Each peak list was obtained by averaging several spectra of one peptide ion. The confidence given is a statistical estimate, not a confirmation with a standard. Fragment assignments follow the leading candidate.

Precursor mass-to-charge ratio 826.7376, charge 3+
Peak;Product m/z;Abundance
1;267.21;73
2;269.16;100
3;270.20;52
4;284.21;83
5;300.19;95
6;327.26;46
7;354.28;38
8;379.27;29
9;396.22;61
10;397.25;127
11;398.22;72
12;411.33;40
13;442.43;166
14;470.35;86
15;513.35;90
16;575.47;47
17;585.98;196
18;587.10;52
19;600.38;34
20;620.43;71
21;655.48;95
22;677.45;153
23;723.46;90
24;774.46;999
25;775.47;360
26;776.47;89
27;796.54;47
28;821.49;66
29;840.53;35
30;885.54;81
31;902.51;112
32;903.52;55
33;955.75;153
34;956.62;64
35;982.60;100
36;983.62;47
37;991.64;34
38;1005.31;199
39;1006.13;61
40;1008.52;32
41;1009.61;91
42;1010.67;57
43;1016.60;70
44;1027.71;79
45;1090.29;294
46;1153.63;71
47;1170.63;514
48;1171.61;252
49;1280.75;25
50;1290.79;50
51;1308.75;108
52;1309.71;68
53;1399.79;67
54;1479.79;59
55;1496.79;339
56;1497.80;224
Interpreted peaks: 620.43 [y5], 677.45 [y6], 774.46 [y7], 902.51 [y8], 1016.60 [y9], 1170.63 [y11], 585.98 [y11^2], 1399.79 [y13], 1496.79 [y14], 955.75 [y17^2], 1005.31 [y18^2], 1090.29 [y20^2], 300.19 [b3], 470.35 [b5], 982.60 [b9], 1308.75 [b12], 885.54 [y8-NH3], 1153.63 [y11-NH3], 1479.79 [y14-NH3], 1290.79 [b12-H2O], 442.43 [a5], 775.47 [y7 M+1], 903.52 [y8 M+1], 983.62 [b9 M+1], 1171.61 [y11 M+1], 1309.71 [b12 M+1], 1497.80 [y14 M+1]
First choice: GEIGLVFEHPTQPGNQPGGWMAR, 99%
Modifications: none; Molecular formula: C110H164N32O32S; Stretches of unproven order: G1-I3, G4-L5, F7-H9, T11-Q12, P13-G14, G19-R23

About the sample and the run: Biological source: Zea mays. MS/MS fragmentation: HCD. Low-resolution MS/MS; allow 0.5 m/z on fragment masses.